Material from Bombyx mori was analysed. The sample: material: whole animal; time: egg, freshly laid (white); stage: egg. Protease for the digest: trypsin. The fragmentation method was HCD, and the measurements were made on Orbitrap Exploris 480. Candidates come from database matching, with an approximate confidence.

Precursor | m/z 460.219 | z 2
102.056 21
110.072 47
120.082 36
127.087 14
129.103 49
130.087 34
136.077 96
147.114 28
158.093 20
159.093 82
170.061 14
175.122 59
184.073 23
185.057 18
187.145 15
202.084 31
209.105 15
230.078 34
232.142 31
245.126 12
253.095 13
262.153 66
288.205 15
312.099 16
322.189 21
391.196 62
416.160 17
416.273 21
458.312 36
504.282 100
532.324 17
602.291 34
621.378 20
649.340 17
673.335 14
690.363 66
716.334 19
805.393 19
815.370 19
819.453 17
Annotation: 175.122 [y1], 262.153 [y2], 391.196 [y3], 504.282 [y4], 690.363 [y5], 805.393 [y6], 230.078 [b2], 416.160 [b3], 158.093 [y1-17], 245.126 [y2-17], 673.335 [y5-17], 202.084 [a2], 102.056 [immonium E], 159.093 [immonium W]
Suggested sequence: NDWLESR
How sure: 99%
Elemental formula: C39H58N12O14
Intensity explained: 47%
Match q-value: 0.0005
Residues whose order the peaks leave open: none